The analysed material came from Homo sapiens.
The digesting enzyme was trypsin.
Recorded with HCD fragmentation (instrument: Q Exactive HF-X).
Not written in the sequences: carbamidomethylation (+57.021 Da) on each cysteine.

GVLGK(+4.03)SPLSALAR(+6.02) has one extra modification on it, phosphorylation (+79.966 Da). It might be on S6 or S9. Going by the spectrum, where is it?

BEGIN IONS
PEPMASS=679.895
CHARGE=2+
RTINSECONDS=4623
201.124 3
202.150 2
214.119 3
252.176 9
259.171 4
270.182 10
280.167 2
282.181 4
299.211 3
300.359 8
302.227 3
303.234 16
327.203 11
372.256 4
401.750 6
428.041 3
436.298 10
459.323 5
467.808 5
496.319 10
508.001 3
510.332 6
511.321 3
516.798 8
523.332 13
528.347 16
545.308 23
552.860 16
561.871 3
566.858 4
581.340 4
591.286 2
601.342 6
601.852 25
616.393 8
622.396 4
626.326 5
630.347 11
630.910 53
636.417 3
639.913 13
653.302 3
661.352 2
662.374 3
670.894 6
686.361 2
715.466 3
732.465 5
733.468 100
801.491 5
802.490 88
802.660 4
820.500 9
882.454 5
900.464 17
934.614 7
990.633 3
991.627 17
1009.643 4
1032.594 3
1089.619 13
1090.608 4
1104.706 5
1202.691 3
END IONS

Position of the modification: S6. Written out: GVLGK(+4.03)S(+79.97)PLSALAR(+6.02). Modification at S6 explains y_5+ at 523.332, b_6+ at 626.326 and y_7+ at 733.468; modification at S9 does not.

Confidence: very high
Peak annotations:
201.124	internal LS
252.176	y_2+
270.182	b_3+
299.211	a_4+
303.234	internal LGK(+4.03)
327.203	b_4+
401.750	y_8-H3PO4++
436.298	y_4+
459.323	b_5+
467.808	y_9-H3PO4++
496.319	y_10-H3PO4++
516.798	y_9++
523.332	y_5+
528.347	b_6-H3PO4+
545.308	y_10++
552.860	y_11-H3PO4++
601.852	y_11++
626.326	b_6+
630.910	precursor-H3PO4++
636.417	y_6+
670.894	precursor-H2O++
715.466	y_7-H2O+
733.468	y_7+
802.490	y_8-H3PO4+
882.454	y_8-H2O+
900.464	y_8+
934.614	y_9-H3PO4+
991.627	y_10-H3PO4+
1009.643	b_11-H3PO4+
1032.594	y_9+
1089.619	y_10+
1104.706	y_11-H3PO4+
1202.691	y_11+